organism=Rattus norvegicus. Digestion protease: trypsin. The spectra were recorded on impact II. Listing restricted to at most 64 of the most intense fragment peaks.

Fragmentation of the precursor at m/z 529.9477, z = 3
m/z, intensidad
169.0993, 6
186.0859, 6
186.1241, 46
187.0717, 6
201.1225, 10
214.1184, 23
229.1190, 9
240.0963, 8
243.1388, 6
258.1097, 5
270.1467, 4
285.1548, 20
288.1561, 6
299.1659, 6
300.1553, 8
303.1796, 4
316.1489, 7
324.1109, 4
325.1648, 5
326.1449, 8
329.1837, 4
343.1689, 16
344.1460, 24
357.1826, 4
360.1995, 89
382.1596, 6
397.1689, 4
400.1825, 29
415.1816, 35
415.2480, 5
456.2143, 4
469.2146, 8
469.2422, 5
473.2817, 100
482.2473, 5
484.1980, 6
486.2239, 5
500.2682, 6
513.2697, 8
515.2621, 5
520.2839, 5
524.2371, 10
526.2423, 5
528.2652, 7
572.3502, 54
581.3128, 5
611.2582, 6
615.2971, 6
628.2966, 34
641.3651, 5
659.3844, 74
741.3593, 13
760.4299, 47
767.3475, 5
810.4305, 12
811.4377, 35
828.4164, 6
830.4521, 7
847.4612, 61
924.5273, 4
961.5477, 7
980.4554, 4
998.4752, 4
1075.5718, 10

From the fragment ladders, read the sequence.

The 3+ precursor at m/z 529.9477 corresponds to a neutral mass of 1586.821 Da.

In the y series, reading runs from the C-terminus and begins at water plus a proton (19.018):
y2 303.1796: +284.1618 = perhaps Q + R (order unknown)
y3 360.1995: +57.0199 = G
y4 473.2817: +113.0822 = L/I
y5 572.3502: +99.0685 = V
y6 659.3844: +87.0342 = S
y7 760.4299: +101.0455 = T
y8 847.4612: +87.0313 = S
y10 1075.5718: +228.1106 = perhaps D + L/I, or E + V, or M + P (order unknown)
Delta mass, final y ion to intact peptide (MH+): 512.26 = a gap that this step does not resolve

b ions, from the N-terminus, starting at a proton (1.007):
b2 214.1184: +213.1111 = perhaps G + R, or N + V (order unknown)
b3 285.1548: +71.0364 = A
b4 400.1825: +115.0277 = D
b5 513.2697: +113.0872 = L/I
b6 628.2966: +115.0269 = D
b8 828.4164: +200.1198 = perhaps L/I + S, or T + V (order unknown)

The complement of y 847.4612 lies 113.08 from b 628.2966: L/I

That gives [gap 213.1111]ADLDLSTSVLG[gap 284.1618]; these steps do not settle the rest. Leu and Ile weigh the same, so both are written L.

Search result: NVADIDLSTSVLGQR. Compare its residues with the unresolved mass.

Gap 213.1111 -> NV (213.111)
Gap 284.1618 -> QR (284.160)
Peptide mass: 1586.826 Da (calculated).

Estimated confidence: confident
Fragment annotation: 473.2817 = y4; 360.1995 = y3; 659.3844 = y6; 847.4612 = y8; 572.3502 = y5; 760.4299 = y7; 186.1241 = a2; 415.1816 = int ADID; 628.2966 = b6; 400.1825 = b4; 344.1460 = int DID; 214.1184 = b2; 285.1548 = b3; 343.1689 = y3-NH3; 201.1225 = int LS; 1075.5718 = y10; 229.1190 = int DI; 300.1553 = int ADI; 513.2697 = b5; 316.1489 = int DLS; 187.0717 = int AD; 611.2582 = b6-NH3; 828.4164 = b8; 288.1561 = int TSV; 186.0859 = int GQ; 641.3651 = y6-H2O; 303.1796 = y2; 270.1467 = int TSV-H2O; 998.4752 = b10-H2O